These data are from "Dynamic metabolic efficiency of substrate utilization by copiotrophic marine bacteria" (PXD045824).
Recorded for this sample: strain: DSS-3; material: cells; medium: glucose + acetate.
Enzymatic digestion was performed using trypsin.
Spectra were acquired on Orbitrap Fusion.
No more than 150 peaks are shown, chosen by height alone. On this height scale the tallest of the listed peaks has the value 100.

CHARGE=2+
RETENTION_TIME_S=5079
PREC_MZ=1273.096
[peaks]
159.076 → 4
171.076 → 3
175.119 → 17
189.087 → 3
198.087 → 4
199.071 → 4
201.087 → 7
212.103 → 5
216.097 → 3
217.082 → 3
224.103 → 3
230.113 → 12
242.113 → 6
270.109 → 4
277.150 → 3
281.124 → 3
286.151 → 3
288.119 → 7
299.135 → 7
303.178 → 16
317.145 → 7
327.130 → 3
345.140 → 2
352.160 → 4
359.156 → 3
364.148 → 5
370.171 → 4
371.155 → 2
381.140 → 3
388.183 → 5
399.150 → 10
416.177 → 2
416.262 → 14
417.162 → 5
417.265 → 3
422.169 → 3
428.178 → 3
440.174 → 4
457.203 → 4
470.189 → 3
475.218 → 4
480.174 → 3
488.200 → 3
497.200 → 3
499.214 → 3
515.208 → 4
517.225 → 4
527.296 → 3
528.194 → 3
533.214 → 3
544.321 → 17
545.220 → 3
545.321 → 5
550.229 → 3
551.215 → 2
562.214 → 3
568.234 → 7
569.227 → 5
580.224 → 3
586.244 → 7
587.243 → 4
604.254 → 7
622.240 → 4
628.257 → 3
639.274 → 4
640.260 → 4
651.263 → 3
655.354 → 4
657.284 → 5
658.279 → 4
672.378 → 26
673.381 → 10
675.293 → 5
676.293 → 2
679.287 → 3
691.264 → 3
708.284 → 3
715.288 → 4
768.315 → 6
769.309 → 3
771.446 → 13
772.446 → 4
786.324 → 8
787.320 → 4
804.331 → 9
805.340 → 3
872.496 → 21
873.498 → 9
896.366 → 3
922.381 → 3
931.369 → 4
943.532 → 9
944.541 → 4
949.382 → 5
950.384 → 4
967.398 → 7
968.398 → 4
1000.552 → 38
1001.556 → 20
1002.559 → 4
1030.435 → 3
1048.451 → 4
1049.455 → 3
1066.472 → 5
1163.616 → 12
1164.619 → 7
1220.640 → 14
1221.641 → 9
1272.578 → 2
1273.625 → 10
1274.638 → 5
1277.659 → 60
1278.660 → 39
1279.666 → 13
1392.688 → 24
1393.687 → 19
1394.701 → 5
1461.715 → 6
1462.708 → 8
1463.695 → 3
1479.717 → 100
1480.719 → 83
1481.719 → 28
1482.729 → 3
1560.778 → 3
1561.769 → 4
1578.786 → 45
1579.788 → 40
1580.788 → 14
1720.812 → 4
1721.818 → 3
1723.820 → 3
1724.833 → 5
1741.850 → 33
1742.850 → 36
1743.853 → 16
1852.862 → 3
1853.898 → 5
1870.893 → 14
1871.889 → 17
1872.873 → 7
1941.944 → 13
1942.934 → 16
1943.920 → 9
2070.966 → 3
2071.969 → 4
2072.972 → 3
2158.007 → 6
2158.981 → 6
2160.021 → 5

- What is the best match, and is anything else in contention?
  ASTQSEAEYVSDGGYGATVQQLQR, probability 99%

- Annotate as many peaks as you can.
  b2 at 159.08; int ST-H2O at 171.08; y1 at 175.12; int ST at 189.09; int QS-H2O at 198.09; int SE-H2O at 199.07; int EA at 201.09; int TQ-H2O at 212.10; int QS at 216.10; int SE at 217.08; int TQ at 230.11; b3-H2O at 242.11; int SEA-H2O at 270.11; y2-NH3 at 286.15; int SEA at 288.12; int STQ-H2O at 299.14; y2 at 303.18; int STQ at 317.15; int QSE-H2O at 327.13; int QSE at 345.14; int VSDG at 359.16; int AEY at 364.15; b4-H2O at 370.17; b4-NH3 at 371.16; b4 at 388.18; int QSEA at 416.18; y3 at 416.26; int SEAE at 417.16; y3 iso1 at 417.27; b5-H2O at 457.20; b5 at 475.22; y4-NH3 at 527.30; y4 at 544.32; y4 iso1 at 545.32; b6-H2O at 586.24; b6-H2O iso1 at 587.24; b6 at 604.25; y5-NH3 at 655.35; b7-H2O at 657.28; y5 at 672.38; y5 iso1 at 673.38; b7 at 675.29; b7 iso1 at 676.29; y6 at 771.45; y6 iso1 at 772.45; b8-H2O at 786.32; b8-H2O iso1 at 787.32; b8 at 804.33; b8 iso1 at 805.34; y7 at 872.50; y7 iso1 at 873.50; y8 at 943.53; y8 iso1 at 944.54; b9-H2O at 949.38; b9-H2O iso1 at 950.38; b9 at 967.40; b9 iso1 at 968.40; y9 at 1000.55; y9 iso1 at 1001.56; y9 iso2 at 1002.56; b10-H2O at 1048.45; b10-H2O iso1 at 1049.46; b10 at 1066.47; y10 at 1163.62; y10 iso1 at 1164.62; y11 at 1220.64; y11 iso1 at 1221.64; y12 at 1277.66; y12 iso1 at 1278.66; y12 iso2 at 1279.67; y13 at 1392.69; y13 iso1 at 1393.69; y13 iso2 at 1394.70; y14-H2O at 1461.72; y14-H2O iso1 at 1462.71; y14 at 1479.72; y14 iso1 at 1480.72; y14 iso2 at 1481.72; y14 iso3 at 1482.73; y15-H2O at 1560.78; y15-NH3 at 1561.77; y15 at 1578.79; y15 iso1 at 1579.79; y15 iso2 at 1580.79; y16-NH3 at 1724.83; y16 at 1741.85; y16 iso1 at 1742.85; y16 iso2 at 1743.85; y17 at 1870.89; y17 iso1 at 1871.89; y18 at 1941.94; y18 iso1 at 1942.93; y19 at 2070.97; y19 iso1 at 2071.97; y19 iso2 at 2072.97; y20 at 2158.01

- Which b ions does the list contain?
  b2, b4, b5, b6, b7, b8, b9 and b10.

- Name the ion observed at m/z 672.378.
  The peak at m/z 672.378 belongs to y5, i.e. the last 5 residues (QQLQR), charge 1+.